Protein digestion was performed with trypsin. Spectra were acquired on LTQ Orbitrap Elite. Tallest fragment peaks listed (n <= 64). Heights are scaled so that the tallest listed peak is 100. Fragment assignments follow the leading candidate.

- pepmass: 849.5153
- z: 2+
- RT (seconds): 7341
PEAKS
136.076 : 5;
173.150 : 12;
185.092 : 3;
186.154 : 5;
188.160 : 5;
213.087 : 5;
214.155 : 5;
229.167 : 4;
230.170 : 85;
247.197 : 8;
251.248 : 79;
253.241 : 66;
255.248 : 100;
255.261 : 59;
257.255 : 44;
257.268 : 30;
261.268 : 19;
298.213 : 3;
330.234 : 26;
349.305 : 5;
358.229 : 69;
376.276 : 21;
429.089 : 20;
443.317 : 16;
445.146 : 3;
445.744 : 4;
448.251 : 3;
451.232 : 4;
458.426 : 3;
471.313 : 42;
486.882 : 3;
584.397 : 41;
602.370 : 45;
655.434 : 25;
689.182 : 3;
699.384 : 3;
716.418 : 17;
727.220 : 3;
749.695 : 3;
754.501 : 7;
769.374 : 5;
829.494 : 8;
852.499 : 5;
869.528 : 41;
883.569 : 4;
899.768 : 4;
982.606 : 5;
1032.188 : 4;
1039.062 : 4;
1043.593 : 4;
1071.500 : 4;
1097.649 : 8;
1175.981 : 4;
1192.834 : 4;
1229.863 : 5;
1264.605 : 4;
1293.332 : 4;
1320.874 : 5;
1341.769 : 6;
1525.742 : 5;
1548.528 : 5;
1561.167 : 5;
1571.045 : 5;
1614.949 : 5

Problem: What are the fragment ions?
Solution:
mz,ion
230.170,cleaved tag
358.229,b1
602.370,y3
471.313,b2
584.397,b3
869.528,b6
330.234,a1
655.434,b4
376.276,y1
716.418,y4
443.317,a2
829.494,y5
754.501,b5
982.606,b7
852.499,b6-NH3
1043.593,y7
699.384,y4-NH3
298.213,IIA internal

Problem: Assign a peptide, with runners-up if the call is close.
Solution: (+229.16)-QIIAVDINPEK(+229.16) [99%]

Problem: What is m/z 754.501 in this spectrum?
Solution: The peak at m/z 754.501 comes from b5, that is, the first 5 residues (QIIAV), charge 1+.

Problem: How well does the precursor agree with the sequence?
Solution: Error +1.8 ppm vs. calculated m/z 849.5137.